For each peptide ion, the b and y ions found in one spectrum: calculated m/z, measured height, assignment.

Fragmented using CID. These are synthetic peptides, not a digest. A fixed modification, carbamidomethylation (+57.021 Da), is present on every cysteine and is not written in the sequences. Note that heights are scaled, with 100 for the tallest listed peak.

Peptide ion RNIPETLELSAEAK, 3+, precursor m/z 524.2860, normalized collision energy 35
147.113 1 y1
174.100 1 y3++
218.150 10 y2
241.148 1 b4++
253.134 1 y5++
271.151 1 b2
305.669 3 b5++
309.676 10 y6++
347.193 20 y3
356.193 19 b6++
374.198 10 y7++
384.235 18 b3
412.735 55 b7++
418.230 45 y4
430.740 28 y8++
477.256 100 b8++
481.264 23 y9++
481.288 23 b4
505.262 94 y5
533.798 68 b9++
577.314 87 b10++
594.311 11 y11++
610.331 16 b5
612.833 13 b11++
618.346 83 y6
677.354 36 b12++
707.875 1 y13++
711.378 35 b6
712.873 30 b13++
747.388 88 y7
824.462 15 b7
860.472 7 y8
953.505 17 b8
961.520 3 y9
1066.589 1 b9
1090.563 1 y10
1153.621 1 b10

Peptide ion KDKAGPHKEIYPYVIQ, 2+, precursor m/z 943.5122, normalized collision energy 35
359.229 1 y3
372.224 1 b3
431.748 1 b8++
443.261 1 b4
496.270 1 b9++
500.283 1 b5
522.292 1 y4
552.812 1 b10++
597.336 1 b6
619.345 9 y5
634.343 2 b11++
682.870 1 b12++
693.874 1 y11++
722.385 1 y12++
734.394 3 b7
757.904 1 y13++
764.401 8 b13++
782.408 6 y6
813.936 59 b14++
821.951 8 y14++
862.489 6 b8
870.478 100 b15++
879.465 4 y15++
895.492 1 y7
991.532 2 b9
1024.535 2 y8
1104.616 11 b10
1152.630 2 y9
1267.679 26 b11
1289.689 1 y10
1364.732 1 b12
1386.742 1 y11
1443.763 2 y12
1514.800 1 y13
1527.795 2 b13
1626.864 3 b14
1642.895 1 y14
1739.948 1 b15

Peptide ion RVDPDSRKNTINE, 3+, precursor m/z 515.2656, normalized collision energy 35
148.060 1 y1
186.106 1 b3++
256.177 1 b2
262.103 2 y2
292.145 1 b5++
335.661 1 b6++
371.204 33 b3
375.187 1 y3
413.712 1 b7++
468.257 1 b4
476.235 1 y4
477.759 1 b8++
481.257 100 y8++
534.781 1 b9++
538.770 1 y9++
583.283 43 b5
585.305 2 b10++
587.297 38 y10++
590.278 1 y5
641.847 6 b11++
644.810 1 y11++
670.315 1 b6
694.344 1 y12++
698.868 3 b12++
718.373 1 y6
826.417 1 b7
874.474 1 y7
961.506 1 y8
1076.533 1 y9
1173.586 1 y10
1288.613 1 y11

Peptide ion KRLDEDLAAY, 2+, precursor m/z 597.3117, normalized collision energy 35
182.081 11 y1
253.118 10 y2
285.203 3 b2
321.682 1 b5++
324.155 2 y3
398.287 5 b3
435.738 3 b7++
437.239 3 y4
471.256 45 b8++
506.775 100 b9++
513.314 8 b4
533.264 3 y9++
552.266 7 y5
642.357 5 b5
681.309 2 y6
757.384 12 b6
796.336 5 y7
870.468 12 b7
909.420 1 y8
941.505 19 b8
1012.542 13 b9
1065.521 1 y9